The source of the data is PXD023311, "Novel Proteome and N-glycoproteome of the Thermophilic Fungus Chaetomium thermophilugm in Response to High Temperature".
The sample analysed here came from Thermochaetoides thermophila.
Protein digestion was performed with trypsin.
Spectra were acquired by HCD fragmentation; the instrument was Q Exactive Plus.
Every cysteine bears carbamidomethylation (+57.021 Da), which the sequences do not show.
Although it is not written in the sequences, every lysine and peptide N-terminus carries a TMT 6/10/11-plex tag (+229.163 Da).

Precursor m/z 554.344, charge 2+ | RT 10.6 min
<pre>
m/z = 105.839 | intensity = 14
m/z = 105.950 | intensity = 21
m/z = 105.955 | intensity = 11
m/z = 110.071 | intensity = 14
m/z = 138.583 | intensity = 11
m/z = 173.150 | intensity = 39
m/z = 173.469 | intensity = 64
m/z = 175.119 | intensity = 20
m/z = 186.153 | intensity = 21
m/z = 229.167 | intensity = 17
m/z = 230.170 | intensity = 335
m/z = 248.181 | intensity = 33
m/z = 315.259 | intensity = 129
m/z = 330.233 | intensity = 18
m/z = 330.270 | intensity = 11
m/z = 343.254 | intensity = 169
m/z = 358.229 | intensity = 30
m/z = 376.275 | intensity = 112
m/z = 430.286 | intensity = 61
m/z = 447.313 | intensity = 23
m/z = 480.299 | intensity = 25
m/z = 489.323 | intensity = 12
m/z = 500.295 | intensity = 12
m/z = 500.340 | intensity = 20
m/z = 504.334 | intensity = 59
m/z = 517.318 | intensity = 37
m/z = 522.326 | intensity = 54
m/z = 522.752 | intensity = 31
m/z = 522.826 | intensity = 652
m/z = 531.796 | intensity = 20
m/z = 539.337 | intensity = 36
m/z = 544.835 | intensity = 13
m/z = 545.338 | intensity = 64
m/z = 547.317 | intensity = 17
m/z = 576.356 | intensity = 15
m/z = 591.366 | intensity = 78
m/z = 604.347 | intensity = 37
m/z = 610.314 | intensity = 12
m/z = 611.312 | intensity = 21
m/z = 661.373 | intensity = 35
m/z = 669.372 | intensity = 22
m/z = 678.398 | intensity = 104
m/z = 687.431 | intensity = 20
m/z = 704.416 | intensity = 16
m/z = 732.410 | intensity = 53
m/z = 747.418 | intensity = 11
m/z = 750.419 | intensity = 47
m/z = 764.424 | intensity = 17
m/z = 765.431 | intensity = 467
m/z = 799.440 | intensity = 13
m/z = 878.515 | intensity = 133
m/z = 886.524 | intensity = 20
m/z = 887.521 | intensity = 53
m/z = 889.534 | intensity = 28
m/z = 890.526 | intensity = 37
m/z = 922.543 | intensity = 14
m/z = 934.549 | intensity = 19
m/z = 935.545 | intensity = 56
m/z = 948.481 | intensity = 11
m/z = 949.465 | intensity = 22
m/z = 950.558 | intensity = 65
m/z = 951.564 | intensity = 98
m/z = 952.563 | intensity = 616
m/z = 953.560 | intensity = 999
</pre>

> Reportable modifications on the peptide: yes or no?
No, nothing to report.

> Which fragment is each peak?
- 376.275: y1 +K
- 447.313: y2 +A
- 504.334: y3 +G
- 591.366: y4 +S
- 678.398: y5 +S
- 765.431: y6 +S
- 343.254: b1 +I
- 430.286: b2 +S
- 517.318: b3 +S
- 604.347: b4 +S
- 661.373: b5 +G
- 732.410: b6 +A
- 747.418: y6-18
- 315.259: a1
- 489.323: a3
- 576.356: a4
- 704.416: a6
- 545.338: parent-18^2
- 230.170: cleaved tag

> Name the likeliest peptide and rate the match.
  ISSSGAK [confident]

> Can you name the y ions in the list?
y1, y2, y3, y4, y5 and y6.